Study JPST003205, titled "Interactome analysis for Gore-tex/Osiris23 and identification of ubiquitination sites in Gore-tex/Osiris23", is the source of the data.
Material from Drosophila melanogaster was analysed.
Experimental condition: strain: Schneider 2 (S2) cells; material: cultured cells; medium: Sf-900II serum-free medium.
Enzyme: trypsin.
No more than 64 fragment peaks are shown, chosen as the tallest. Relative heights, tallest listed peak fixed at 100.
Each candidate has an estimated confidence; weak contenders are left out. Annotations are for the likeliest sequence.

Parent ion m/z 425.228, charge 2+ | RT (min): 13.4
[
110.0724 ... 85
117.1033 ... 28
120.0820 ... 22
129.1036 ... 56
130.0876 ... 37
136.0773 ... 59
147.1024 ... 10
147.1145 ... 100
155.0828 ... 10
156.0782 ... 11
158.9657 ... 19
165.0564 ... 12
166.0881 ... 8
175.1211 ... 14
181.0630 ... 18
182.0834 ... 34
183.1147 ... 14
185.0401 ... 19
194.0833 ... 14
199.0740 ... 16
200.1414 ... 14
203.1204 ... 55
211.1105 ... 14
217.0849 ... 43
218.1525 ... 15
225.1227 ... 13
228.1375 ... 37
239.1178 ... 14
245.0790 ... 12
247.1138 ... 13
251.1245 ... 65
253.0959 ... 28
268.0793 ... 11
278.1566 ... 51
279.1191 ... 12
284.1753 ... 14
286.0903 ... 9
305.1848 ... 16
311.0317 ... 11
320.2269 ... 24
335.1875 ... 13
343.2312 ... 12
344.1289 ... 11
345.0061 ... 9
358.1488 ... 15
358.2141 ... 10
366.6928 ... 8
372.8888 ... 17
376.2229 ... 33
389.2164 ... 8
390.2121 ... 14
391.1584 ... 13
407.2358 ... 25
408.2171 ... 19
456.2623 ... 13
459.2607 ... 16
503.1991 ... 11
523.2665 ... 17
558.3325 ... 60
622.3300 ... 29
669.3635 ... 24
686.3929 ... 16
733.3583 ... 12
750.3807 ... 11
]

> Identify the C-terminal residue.
It is lysine (K).

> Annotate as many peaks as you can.
129.1036,y(1)-H2O
130.0876,y(1)-NH3
147.1145,y(1)
200.1414,a(2)
211.1105,b(2)-NH3
218.1525,y(2)
228.1375,b(2)
305.1848,y(3)
358.2141,y(4)-H2O
366.6928,y(7)-H2O^2+
376.2229,y(4)
459.2607,y(5)-CH4SO
558.3325,y(6)-CH4SO
622.3300,y(6)
686.3929,y(7)-CH4SO
733.3583,y(7)-NH3

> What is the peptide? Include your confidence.
VQVM[Oxidation]ASAK
Posterior probability: 0.99